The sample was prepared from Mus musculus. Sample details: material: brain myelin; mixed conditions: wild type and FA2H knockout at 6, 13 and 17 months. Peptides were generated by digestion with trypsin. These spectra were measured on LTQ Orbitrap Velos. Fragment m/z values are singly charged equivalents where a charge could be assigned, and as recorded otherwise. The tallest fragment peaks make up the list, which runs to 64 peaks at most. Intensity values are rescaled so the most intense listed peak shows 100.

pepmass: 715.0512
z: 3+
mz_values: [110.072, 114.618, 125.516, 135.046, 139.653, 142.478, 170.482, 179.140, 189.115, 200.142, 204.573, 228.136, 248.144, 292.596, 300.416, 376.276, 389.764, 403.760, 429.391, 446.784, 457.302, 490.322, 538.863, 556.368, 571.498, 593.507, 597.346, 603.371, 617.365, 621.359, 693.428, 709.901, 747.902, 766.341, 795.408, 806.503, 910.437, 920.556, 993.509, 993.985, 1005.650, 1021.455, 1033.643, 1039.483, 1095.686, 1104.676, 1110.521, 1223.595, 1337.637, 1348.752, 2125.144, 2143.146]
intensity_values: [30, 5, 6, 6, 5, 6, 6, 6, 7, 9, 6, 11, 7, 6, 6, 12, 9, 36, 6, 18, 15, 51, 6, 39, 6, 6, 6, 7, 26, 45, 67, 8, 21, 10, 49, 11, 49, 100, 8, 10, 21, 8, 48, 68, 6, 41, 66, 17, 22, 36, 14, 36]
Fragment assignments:
376.276 → y1 +K(+229.16)
490.322 → y2 +N
621.359 → y3 +M
795.408 → y4 +C(+71.04)
910.437 → y5 +D
1039.483 → y6 +E
1110.521 → y7 +A
1223.595 → y8 +L
1337.637 → y9 +N
457.302 → b2 +(+229.16)-QV
556.368 → b3 +V
693.428 → b4 +H
806.503 → b5 +L
403.760 → b5++
920.556 → b6 +N
1033.643 → b7 +L
1104.676 → b8 +A
617.365 → b9++ +E
1348.752 → b10 +D
1021.455 → y6-H2O
1005.650 → a7
2143.146 → precursor
200.142 → internal LN-CO
228.136 → internal LN
110.072 → imm. H
Potential peptides:
#1 (+229.16)-QVVHLNLAEDC(+71.04)MNK(+229.16) (98%)
Formula: C86[13C]8H157N23[15N]2O27S2 | Theoretical neutral mass: 2142.1331 Da | Bonds covered: 12 of 13 | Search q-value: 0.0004 | Protein match: Syntaxin-binding protein 3 (Stxbp3, Q60770) | Species: Mus musculus | Observed mass: 2142.132 Da